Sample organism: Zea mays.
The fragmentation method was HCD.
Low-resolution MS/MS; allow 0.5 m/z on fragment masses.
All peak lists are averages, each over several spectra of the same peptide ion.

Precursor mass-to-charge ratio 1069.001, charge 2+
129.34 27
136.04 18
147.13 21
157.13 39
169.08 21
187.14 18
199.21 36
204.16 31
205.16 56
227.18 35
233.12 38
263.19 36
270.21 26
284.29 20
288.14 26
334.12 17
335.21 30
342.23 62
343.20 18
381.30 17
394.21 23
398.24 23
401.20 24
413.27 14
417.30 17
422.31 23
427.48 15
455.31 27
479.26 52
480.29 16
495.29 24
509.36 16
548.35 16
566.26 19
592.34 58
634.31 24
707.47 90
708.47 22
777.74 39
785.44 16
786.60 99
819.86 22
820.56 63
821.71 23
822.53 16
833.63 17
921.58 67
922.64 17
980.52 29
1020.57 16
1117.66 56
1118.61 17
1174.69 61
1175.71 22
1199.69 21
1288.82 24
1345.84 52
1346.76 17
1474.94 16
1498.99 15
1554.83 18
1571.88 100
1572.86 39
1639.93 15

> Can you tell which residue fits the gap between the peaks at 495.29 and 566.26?
With a residue mass of 71.04, alanine (A) matches the gap of 70.97.

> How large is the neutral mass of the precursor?
The m/z less the proton mass (1.00728), all multiplied by 2, is 2135.987 Da.

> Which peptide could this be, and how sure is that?
TMFDAPEGNGPVTIDLGSMGK
How sure: 99%

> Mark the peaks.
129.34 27 none
136.04 18 none
147.13 21 y1
157.13 39 none
169.08 21 none
187.14 18 y2-17
199.21 36 none
204.16 31 y2
205.16 56 a2
227.18 35 none
233.12 38 b2
263.19 36 none
270.21 26 none
284.29 20 none
288.14 26 none
334.12 17 none
335.21 30 y3
342.23 62 none
343.20 18 none
381.30 17 none
394.21 23 none
398.24 23 none
401.20 24 none
413.27 14 none
417.30 17 none
422.31 23 y4
427.48 15 none
455.31 27 none
479.26 52 y5
480.29 16 y5 M+1
495.29 24 b4
509.36 16 none
548.35 16 b5-18
566.26 19 b5
592.34 58 y6
634.31 24 none
707.47 90 y7
708.47 22 y7 M+1
777.74 39 none
785.44 16 none
786.60 99 y16^2
819.86 22 none
820.56 63 y8
821.71 23 y8 M+1
822.53 16 none
833.63 17 none
921.58 67 y9
922.64 17 y9 M+1
980.52 29 none
1020.57 16 y10
1117.66 56 y11
1118.61 17 y11 M+1
1174.69 61 y12
1175.71 22 y12 M+1
1199.69 21 none
1288.82 24 y13
1345.84 52 y14
1346.76 17 y14 M+1
1474.94 16 y15
1498.99 15 none
1554.83 18 y16-17
1571.88 100 y16
1572.86 39 y16 M+1
1639.93 15 none

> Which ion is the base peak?
Peak m/z 1571.88 -> y16: the last 16 residues (PEGNGPVTIDLGSMGK), charge 1+.

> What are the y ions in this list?
y1, y2, y3, y4, y5, y6, y7, y8, y9, y10, y11, y12, y13, y14, y15 and y16.

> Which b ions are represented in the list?
b2, b4 and b5.